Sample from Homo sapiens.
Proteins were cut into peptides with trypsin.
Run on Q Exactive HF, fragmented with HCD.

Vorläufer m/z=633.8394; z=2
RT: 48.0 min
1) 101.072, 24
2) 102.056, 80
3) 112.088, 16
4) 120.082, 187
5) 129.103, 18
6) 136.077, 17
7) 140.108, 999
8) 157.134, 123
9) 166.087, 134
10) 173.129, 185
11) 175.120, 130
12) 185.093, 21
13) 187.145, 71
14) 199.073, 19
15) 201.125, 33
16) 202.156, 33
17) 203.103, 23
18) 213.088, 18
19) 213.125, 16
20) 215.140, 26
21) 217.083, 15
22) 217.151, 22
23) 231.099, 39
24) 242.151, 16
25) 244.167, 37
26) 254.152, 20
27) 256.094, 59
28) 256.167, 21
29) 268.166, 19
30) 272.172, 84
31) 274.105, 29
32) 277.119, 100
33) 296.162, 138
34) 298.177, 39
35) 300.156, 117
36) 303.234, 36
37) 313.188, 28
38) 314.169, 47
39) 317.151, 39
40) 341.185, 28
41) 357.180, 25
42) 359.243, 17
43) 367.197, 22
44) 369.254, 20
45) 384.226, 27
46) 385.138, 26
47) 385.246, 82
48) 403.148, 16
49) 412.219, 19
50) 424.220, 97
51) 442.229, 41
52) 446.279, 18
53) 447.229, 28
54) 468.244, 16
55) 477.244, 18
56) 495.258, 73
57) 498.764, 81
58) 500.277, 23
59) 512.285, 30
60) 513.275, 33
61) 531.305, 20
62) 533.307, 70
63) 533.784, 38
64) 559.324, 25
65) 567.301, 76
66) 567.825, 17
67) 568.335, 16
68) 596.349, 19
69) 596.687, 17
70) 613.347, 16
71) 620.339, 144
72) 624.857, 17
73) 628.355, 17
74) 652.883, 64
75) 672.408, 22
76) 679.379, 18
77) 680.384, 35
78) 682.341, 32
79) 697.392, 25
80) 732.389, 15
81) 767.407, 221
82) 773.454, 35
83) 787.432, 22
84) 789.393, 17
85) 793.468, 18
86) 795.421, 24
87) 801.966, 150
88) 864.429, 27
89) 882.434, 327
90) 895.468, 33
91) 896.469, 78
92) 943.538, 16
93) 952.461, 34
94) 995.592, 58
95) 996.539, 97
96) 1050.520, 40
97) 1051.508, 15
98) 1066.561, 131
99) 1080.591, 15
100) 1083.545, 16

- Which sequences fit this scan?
  SLK(+56.03)DFSSSK(+56.03)R (confidence 90%)

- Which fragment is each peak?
  - 112.088: Imm-R-NH3
- 120.082: Imm-F
- 173.129: a2
- 175.120: y1
- 201.125: b2
- 359.243: y2
- 385.246: b3
- 446.279: y3
- 447.229: internal-K(+56.03)DF
- 500.277: b4
- 533.307: y4
- 533.784: y8^2+
- 620.339: y5
- 767.407: y6
- 864.429: y7-H2O
- 882.434: y7
- 1066.561: y8

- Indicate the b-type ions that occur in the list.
  b2, b3 and b4.

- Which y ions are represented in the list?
  y1, y2, y3, y4, y5, y6, y7 and y8.

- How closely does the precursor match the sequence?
  Error +2.1 ppm vs. calculated m/z 633.8381.